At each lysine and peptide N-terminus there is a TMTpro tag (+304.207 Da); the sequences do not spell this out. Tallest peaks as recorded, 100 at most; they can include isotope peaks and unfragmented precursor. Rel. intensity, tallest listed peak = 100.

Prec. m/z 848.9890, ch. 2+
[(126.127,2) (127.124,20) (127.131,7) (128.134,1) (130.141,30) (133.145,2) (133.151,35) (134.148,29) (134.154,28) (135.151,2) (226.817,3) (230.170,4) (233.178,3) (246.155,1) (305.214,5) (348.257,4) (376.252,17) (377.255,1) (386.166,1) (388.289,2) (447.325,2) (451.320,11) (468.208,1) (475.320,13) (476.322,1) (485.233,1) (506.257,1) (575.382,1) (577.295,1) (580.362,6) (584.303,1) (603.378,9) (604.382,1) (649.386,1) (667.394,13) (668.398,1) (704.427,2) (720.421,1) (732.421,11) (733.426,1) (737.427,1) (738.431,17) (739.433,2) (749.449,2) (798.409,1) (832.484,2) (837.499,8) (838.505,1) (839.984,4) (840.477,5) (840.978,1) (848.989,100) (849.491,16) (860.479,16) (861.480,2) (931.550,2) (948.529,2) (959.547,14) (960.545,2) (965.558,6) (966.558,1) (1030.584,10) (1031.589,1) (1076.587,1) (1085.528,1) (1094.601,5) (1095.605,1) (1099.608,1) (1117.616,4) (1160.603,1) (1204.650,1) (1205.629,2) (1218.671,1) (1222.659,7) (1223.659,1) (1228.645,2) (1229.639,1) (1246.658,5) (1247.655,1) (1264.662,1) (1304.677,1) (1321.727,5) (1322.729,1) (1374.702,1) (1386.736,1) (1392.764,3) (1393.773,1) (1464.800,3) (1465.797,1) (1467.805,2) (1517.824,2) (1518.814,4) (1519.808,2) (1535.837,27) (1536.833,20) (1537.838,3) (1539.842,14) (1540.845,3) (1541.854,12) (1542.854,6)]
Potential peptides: {"AVQEQVASEK": "almost certain, 99%"}
Mass error: -1.1 ppm
Intensity explained: 80%
Backbone bonds with an ion: 9 of 9
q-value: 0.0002
Precursor neutral mass: 1695.963 Da
Ion assignments: y1 +K (451.320) | y2 +E (580.362) | y3 +S (667.394) | y4 +A (738.431) | y5 +V (837.499) | y6 +Q (965.558) | y7 +E (1094.601) | y8 +Q (1222.659) | y9 +V (1321.727) | b1 +A (376.252) | b2 +V (475.320) | b3 +Q (603.378) | b4 +E (732.421) | b5 +Q (860.479) | b6 +V (959.547) | b7 +A (1030.584) | b8 +S (1117.616) | b9 +E (1246.658) | y3-H2O (649.386) | y4-H2O (720.421) | y6-NH3 (948.529) | y7-H2O (1076.587) | y8-H2O (1204.650) | y8-NH3 (1205.629) | b8-H2O (1099.608) | b9-H2O (1228.645) | a1 (348.257) | a2 (447.325) | a3 (575.382) | a4 (704.427) | a5 (832.484) | a6 (931.550) | a9 (1218.671) | precursor-H2O^2 (839.984) | precursor-NH3^2 (840.477) | precursor^2 (848.989) | internal-QEQ (386.166) | internal-VQEQ (485.233) | cleaved tag (305.214) | tag reporter (126.127) | tag reporter (127.124) | tag reporter (127.131) | tag reporter (128.134) | tag reporter (130.141) | tag reporter (133.145) | tag reporter (133.151) | tag reporter (134.148) | tag reporter (134.154) | tag reporter (135.151) | b1 13C (377.255) | b2 13C (476.322) | b3 13C (604.382) | y3 13C (668.398) | b4 13C (733.426) | y4 13C (739.433) | y5 13C (838.505) | precursor-NH3^2 13C (840.978) | precursor^2 13C (849.491) | b5 13C (861.480) | b6 13C (960.545) | y6 13C (966.558) | b7 13C (1031.589) | y7 13C (1095.605) | y8 13C (1223.659) | b9-H2O 13C (1229.639) | b9 13C (1247.655) | y9 13C (1322.729)

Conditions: The sample was digested using trypsin. The instrument in this experiment was Orbitrap Fusion Lumos.